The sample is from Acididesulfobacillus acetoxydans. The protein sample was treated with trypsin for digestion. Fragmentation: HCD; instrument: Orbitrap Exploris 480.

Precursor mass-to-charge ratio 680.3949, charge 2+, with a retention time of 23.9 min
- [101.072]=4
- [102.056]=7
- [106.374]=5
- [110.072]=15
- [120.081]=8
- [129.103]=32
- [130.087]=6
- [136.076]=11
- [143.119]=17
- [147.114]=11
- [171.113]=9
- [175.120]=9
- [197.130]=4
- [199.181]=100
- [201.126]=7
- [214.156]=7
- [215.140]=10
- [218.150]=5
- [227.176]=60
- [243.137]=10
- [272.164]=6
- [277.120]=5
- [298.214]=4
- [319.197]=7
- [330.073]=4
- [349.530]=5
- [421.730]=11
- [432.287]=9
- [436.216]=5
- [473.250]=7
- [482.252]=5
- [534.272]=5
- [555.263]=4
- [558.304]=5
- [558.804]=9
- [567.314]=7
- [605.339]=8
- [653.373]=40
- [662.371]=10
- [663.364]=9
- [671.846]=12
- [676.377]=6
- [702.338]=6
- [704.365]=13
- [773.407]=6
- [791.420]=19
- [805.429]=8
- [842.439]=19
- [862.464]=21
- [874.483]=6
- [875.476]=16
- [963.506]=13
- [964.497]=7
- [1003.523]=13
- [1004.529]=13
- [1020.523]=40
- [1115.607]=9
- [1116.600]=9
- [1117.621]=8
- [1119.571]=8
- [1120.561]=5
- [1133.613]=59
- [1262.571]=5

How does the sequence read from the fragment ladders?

Precursor record: m/z 680.3949 | charge 2+ | neutral mass 1358.775 Da.

y ladder (C-terminus first), start = water + proton (19.018):
y1 147.114: +128.096 = K
y3 319.197: +172.083 = a gap that may be A + T (this step gives no order)
y4 432.287: +113.090 = L/I
y6 662.371: +230.084 = a gap that may be E + T (this step gives no order)
y7 791.420: +129.049 = E
y8 862.464: +71.044 = A
y9 963.506: +101.042 = T
y10 1020.523: +57.017 = G
y11 1133.613: +113.090 = L/I
Remaining mass between the last y ion and MH+: 226.17 = maybe L/I + L/I

These singly charged ions give only part of the sequence: (226.17 Da)LGTAE(230.084 Da)L(172.083 Da)K. Read L as L or I.

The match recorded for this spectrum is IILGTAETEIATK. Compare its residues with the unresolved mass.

- II: calculated 226.168, observed 226.17
- TE: calculated 230.090, observed 230.084
- AT: calculated 172.085, observed 172.083
The peptide's calculated mass is 1358.766 Da.

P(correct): 99%
Annotation: 102.056 = E immonium; 129.103 = y1-H2O; 130.087 = y1-NH3; 143.119 = internal LG-CO; 147.114 = y1; 171.113 = internal LG; 199.181 = a2; 215.140 = internal EI-CO; 227.176 = b2; 243.137 = internal EI; 272.164 = internal LGT; 319.197 = y3; 432.287 = y4; 473.250 = y9-H2O^2; 482.252 = y9^2; 558.304 = y11-H2O^2; 558.804 = y11-NH3^2; 567.314 = y11^2; 662.371 = y6; 773.407 = y7-H2O; 791.420 = y7; 862.464 = y8; 963.506 = y9; 1020.523 = y10; 1115.607 = y11-H2O; 1116.600 = y11-NH3; 1133.613 = y11